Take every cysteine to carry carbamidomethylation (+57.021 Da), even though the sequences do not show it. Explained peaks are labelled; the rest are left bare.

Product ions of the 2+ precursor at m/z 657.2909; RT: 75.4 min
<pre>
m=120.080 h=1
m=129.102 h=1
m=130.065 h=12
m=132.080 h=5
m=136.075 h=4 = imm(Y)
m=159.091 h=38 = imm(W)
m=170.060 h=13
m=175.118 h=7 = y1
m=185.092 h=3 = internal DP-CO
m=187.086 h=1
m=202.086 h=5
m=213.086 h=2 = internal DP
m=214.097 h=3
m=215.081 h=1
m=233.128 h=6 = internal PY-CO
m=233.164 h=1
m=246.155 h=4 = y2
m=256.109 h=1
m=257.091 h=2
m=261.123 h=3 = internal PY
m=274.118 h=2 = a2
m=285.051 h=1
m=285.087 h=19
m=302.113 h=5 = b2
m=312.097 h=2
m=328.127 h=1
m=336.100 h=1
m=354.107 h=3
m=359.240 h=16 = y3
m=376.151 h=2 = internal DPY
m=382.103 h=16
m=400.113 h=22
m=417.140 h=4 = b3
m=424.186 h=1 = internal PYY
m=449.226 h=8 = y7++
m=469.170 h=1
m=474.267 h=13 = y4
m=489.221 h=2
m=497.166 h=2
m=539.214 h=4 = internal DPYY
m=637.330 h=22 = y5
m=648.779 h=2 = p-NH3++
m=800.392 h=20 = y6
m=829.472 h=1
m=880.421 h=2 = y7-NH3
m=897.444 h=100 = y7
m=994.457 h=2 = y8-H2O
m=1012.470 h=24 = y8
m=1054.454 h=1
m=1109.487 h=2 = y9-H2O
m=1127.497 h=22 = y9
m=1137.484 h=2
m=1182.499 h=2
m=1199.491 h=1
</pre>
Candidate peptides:
1. WDDPYYDIAR - very strong, 99%
Modified residues: none | Formula: C61H80N14O19 | Calculated monoisotopic mass: 1312.5724 Da | Intensity explained: 72% | Source protein: Rho GTPase-activating protein 1 (ARHGAP1, Q07960) | Residues: 60-69 | Species: Homo sapiens | Order not shown by the fragments: none

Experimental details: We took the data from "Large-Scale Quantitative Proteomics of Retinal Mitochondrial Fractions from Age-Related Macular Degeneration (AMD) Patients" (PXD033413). The material is from Homo sapiens. The sample: material: retinal pigment epithelium, organelle-enriched fraction; clinical group: early AMD (Minnesota Grading System stage 2). Proteolysis was carried out with trypsin. Acquisition was done on Orbitrap Fusion Lumos.